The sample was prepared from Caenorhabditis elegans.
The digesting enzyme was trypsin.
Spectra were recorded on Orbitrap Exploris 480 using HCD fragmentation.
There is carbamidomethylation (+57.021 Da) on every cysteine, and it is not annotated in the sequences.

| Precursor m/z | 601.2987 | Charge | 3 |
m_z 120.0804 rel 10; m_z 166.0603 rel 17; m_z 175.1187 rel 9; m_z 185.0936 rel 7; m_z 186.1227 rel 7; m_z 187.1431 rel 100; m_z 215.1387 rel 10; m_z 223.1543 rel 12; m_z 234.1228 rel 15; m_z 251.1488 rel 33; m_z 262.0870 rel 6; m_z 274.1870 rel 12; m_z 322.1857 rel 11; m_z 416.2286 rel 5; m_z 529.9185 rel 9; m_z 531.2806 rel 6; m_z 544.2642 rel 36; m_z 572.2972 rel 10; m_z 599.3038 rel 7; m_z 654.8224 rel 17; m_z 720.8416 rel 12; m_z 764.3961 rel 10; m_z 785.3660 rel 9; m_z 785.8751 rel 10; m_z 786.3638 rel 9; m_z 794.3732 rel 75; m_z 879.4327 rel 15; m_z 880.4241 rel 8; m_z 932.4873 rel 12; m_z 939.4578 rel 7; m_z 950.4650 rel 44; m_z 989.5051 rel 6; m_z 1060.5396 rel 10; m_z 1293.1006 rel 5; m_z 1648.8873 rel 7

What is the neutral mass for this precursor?
The calculation (m/z − 1.00728) × 3 returns 1800.874 Da.

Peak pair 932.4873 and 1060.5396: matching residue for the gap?
The separation is 128.0523, consistent with glutamine (Q) at residue mass 128.0586.

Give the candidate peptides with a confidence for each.
  TIFDQHQGTDKQEVR (prob. 99%)

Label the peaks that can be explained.
120.0804 is immonium F, 175.1187 is y1, 187.1431 is a2, 215.1387 is b2, 274.1870 is y2, 529.9185 is y13^3, 531.2806 is y4, 599.3038 is y10^2, 654.8224 is y11-NH3^2, 720.8416 is y12^2, 785.3660 is y13-H2O^2, 785.8751 is y13-NH3^2, 794.3732 is y13^2, 932.4873 is y8, 1060.5396 is y9